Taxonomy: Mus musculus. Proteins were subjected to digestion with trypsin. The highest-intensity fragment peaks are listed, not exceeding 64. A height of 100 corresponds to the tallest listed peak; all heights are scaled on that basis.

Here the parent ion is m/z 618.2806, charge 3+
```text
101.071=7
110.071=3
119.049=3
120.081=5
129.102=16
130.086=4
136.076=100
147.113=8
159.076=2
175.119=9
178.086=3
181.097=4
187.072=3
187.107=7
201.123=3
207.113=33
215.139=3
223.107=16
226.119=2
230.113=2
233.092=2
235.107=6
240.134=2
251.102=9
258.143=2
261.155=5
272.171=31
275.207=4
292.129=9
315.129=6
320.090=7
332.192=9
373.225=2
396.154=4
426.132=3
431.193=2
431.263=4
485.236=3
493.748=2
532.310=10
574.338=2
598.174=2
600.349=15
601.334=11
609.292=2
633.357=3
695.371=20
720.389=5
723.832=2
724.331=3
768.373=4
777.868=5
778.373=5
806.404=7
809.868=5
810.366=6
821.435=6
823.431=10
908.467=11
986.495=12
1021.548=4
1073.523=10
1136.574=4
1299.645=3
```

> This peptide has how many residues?
The peptide has 16 residues.

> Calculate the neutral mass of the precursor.
The expression (m/z − 1.00728) × 3 evaluates to 1851.820 Da.

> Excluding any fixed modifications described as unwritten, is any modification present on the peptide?
Reportable modification: yes; oxidation on M5.

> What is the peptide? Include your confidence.
AYGDM(+15.99)YDLSTSTQEKK (99%)

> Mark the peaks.
  147.113 y1 +K
  275.207 y2 +K
  532.310 y4 +QE
  633.357 y5 +T
  720.389 y6 +S
  821.435 y7 +T
  908.467 y8 +S
  1021.548 y9 +L
  1136.574 y10 +D
  1299.645 y11 +Y
  809.868 y14++ +GDM(+15.99)
  235.107 b2 +AY
  292.129 b3 +G
  129.102 y1-H2O
  130.086 y1-NH3
  258.143 y4-NH3++
  777.868 y14-CH4SO++
  207.113 a2
  201.123 int. LS
  230.113 int. TQ
  320.090 int. GDM(+15.99)
  426.132 int. DM(+15.99)Y
  101.071 imm Q
  136.076 imm Y
  778.373 y14-CH4SO++ isotope
  810.366 y14++ isotope
Likely also present: YSYQYTVANK, 2+, precursor 618.80. Ions: b2 251.102, y2 261.155, y3 332.192, y4 431.263, y6 695.371, y7 823.431, y8 986.495, y9 1073.523